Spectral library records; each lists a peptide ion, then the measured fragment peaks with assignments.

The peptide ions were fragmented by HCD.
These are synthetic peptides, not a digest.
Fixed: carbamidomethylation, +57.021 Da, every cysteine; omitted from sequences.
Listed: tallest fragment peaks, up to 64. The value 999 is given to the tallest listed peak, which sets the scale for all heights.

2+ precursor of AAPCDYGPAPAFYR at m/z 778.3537
258.091; I=15 = internal PC
338.182; I=11 = y2
373.117; I=26 = internal PCD
536.181; I=12 = internal PCDY
653.340; I=36 = y5
678.255; I=31 = b6
707.316; I=999 = y12^2
735.278; I=22 = b7
742.835; I=14 = y13^2
821.430; I=49 = y7
878.451; I=66 = y8
903.365; I=17 = b9
1041.516; I=27 = y9
1156.543; I=18 = y10
Estimated probability: 0.99

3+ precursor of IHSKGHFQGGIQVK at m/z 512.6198
129.102; I=24 = y1-H2O
130.087; I=10 = y1-NH3
147.113; I=35 = y1
166.061; I=76
223.156; I=30 = a2
227.102; I=21
234.124; I=76
244.165; I=21 = y4^2
246.182; I=20 = y2
251.151; I=295 = b2
276.133; I=12 = internal FQ
330.683; I=24 = b6^2
338.184; I=13 = b3
395.211; I=12 = b7-H2O^2
399.211; I=16
404.217; I=82 = b7^2
430.897; I=12
438.750; I=88 = y8^2
468.246; I=81 = b8^2
468.922; I=32
474.925; I=616 = y13^3
487.897; I=10
493.598; I=33
497.613; I=15
497.949; I=22
498.277; I=18
500.943; I=147
501.616; I=24
502.612; I=14
503.268; I=16
503.744; I=25
506.618; I=646 = p-H2O^3
509.319; I=10
509.412; I=12
515.862; I=11
515.957; I=12
535.792; I=29 = y10^2
581.806; I=17 = b11^2
599.837; I=41 = y11^2
601.367; I=91 = y6
634.345; I=13 = y12-H2O^2
634.848; I=20 = y12-NH3^2
643.355; I=999 = y12^2
643.957; I=11
645.838; I=64 = b12^2
646.831; I=14
655.285; I=11
660.362; I=48 = b6
681.371; I=13
686.355; I=11
695.374; I=92 = b13^2
704.879; I=14
711.886; I=60 = y13^2
729.425; I=44 = y7
780.384; I=11
797.420; I=28
807.422; I=12 = b7
876.488; I=11 = y8
Estimated probability: 0.99